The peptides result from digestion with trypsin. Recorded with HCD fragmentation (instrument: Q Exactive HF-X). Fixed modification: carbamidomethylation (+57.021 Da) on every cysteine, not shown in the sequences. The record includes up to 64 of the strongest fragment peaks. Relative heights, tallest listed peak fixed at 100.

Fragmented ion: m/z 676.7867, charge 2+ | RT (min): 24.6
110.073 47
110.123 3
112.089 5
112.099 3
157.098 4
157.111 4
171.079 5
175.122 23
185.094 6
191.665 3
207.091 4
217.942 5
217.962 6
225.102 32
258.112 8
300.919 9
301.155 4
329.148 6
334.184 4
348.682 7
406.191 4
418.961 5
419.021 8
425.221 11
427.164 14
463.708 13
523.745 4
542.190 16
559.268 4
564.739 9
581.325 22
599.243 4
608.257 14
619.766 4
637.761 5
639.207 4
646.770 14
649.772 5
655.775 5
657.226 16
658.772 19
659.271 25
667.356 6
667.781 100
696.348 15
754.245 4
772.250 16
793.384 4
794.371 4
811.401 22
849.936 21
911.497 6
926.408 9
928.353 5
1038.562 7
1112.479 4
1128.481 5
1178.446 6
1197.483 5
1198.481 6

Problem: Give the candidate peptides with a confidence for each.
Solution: HSSDDDDRSYR
Chance of being right: 0.99
Other possibilities: n/a

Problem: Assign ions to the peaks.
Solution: immonium H (110.07), immonium R-NH3 (112.09), y1-H2O (157.11), y1 (175.12), b2-H2O (207.09), b2 (225.10), y5++ (348.68), y6++ (406.19), y3 (425.22), b4 (427.16), y7++ (463.71), b5 (542.19), y9++ (564.74), y4 (581.33), y10++ (608.26), b6-H2O (639.21), b6 (657.23), prec-H2O++ (667.78), y5 (696.35), b7-H2O (754.25), b7 (772.25), y7 (926.41), b8 (928.35), y9 (1128.48), b10 (1178.45), y10-H2O (1197.48), y10-NH3 (1198.48)

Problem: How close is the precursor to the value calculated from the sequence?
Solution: The computed m/z is 676.7767; the error is therefore +14.7 ppm.